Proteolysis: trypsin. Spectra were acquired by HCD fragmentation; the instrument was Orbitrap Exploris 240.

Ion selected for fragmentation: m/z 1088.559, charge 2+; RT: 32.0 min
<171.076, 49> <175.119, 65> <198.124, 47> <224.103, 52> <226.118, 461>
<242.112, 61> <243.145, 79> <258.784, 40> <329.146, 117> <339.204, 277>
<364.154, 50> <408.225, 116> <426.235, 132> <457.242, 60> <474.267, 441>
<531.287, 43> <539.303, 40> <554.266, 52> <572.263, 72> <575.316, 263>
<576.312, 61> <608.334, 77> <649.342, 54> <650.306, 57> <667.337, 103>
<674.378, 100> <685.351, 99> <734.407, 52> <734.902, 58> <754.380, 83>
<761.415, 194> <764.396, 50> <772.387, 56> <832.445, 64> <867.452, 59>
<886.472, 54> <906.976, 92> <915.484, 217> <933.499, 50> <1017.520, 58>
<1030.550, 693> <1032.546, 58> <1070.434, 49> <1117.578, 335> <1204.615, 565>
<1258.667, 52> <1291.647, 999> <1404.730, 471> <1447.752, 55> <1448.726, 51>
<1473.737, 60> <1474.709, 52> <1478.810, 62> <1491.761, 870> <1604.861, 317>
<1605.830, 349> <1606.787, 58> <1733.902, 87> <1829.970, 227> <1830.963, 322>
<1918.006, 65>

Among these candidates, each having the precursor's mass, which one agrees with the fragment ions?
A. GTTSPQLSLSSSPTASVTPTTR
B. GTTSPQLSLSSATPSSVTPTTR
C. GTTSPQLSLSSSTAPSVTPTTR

Best fit: A
The counts of b and y ions that match are 19 for A, 16 for B and 17 for C.

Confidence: firm, 99%
Matched peaks: [(175.119, "y1"), (198.124, "int. PQ-CO"), (226.118, "int. PQ"), (242.112, "b3-H2O"), (329.146, "b4-H2O"), (339.204, "int. PQL"), (426.235, "int. SPQL"), (457.242, "y4-NH3"), (474.267, "y4"), (572.263, "b6"), (575.316, "y5"), (667.337, "b7-H2O"), (674.378, "y6"), (685.351, "b7"), (754.380, "b8-H2O"), (761.415, "y7"), (772.387, "b8"), (832.445, "y8"), (867.452, "b9-H2O"), (906.976, "y18-NH3²⁺"), (915.484, "y18²⁺"), (933.499, "y9"), (1030.550, "y10"), (1117.578, "y11"), (1204.615, "y12"), (1291.647, "y13"), (1404.730, "y14"), (1473.737, "y15-H2O"), (1491.761, "y15"), (1604.861, "y16"), (1829.970, "y18"), (1830.963, "y18 13C")]